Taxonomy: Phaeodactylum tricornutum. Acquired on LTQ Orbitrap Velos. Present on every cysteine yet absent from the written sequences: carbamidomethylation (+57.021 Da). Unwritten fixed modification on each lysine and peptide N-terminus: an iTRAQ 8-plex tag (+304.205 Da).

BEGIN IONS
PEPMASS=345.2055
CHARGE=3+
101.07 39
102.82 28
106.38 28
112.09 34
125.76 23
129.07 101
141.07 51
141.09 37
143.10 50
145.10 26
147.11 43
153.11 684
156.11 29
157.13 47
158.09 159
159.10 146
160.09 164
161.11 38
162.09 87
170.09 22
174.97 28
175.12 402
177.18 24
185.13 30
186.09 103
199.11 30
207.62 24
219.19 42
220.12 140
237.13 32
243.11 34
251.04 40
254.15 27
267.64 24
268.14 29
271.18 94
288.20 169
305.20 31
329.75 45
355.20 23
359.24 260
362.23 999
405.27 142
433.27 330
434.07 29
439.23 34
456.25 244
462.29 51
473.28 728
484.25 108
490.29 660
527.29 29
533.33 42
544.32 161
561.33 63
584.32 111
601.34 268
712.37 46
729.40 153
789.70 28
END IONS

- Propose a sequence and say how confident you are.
  GAGANALR - 99%

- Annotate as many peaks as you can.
  101.07 AG-CO internal, 112.09 imm(R-NH3), 129.07 AG internal, 157.13 AL-CO internal, 158.09 y1-NH3, 175.12 y1, 185.13 AL internal, 186.09 AN internal, 243.11 GAN internal, 271.18 y2-NH3, 288.20 y2, 359.24 y3, 362.23 b1, 405.27 a2, 433.27 b2, 456.25 y4-NH3, 462.29 a3, 473.28 y4, 490.29 b3, 527.29 y5-NH3, 533.33 a4, 544.32 y5, 561.33 b4, 584.32 y6-NH3, 601.34 y6

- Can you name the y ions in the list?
  y1, y2, y3, y4, y5 and y6.

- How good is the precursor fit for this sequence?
  Computed m/z 345.2067, giving -3.5 ppm error.

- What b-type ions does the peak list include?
  b1, b2, b3 and b4.

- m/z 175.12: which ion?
  m/z 175.12 corresponds to y1, i.e. the last residue (R), charge 1+.